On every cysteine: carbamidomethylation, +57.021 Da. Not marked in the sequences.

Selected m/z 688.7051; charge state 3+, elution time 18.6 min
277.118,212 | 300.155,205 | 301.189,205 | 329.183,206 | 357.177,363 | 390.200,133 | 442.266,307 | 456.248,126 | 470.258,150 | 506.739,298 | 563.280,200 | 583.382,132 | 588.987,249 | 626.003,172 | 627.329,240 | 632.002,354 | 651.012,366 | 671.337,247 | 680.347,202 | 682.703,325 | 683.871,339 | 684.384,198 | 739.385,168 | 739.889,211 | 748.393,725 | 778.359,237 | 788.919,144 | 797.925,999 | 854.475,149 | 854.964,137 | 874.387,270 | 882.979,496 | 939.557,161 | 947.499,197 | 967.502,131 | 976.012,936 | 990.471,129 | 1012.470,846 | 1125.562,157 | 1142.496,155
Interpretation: IGEGLVELKLPHGEHGGHGK
Confidence: 99%
Molecular formula: C91H146N28O27
Intensity explained: 80%
Bond coverage: 11 of 19
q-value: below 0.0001
Organism: Myxococcus xanthus
Residues the ladder does not order: P11-H12, G13-K20
Ion assignments: 778.359 y(8) | 1012.470 y(10) | 506.739 y(10) 2+ | 1125.562 y(11) | 563.280 y(11) 2+ | 627.329 y(12) 2+ | 683.871 y(13) 2+ | 748.393 y(14) 2+ | 797.925 y(15) 2+ | 854.475 y(16) 2+ | 882.979 y(17) 2+ | 588.987 y(17) 3+ | 947.499 y(18) 2+ | 632.002 y(18) 3+ | 976.012 y(19) 2+ | 651.012 y(19) 3+ | 300.155 b(3) | 357.177 b(4) | 470.258 b(5) | 939.557 b(9) | 739.385 y(14)-H2O 2+ | 788.919 y(15)-H2O 2+ | 967.502 y(19)-NH3 2+ | 329.183 a(4) | 442.266 a(5) | 682.703 precursor-H2O 3+ | 739.889 y(14)-H2O 2+ M+1

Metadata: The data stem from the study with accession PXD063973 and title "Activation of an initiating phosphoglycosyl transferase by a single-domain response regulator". Organism: Myxococcus xanthus DK 1622. The sample: strain: DK1622 background; material: cells. The protease here was trypsin. Recorded with HCD fragmentation (instrument: Orbitrap Exploris 480).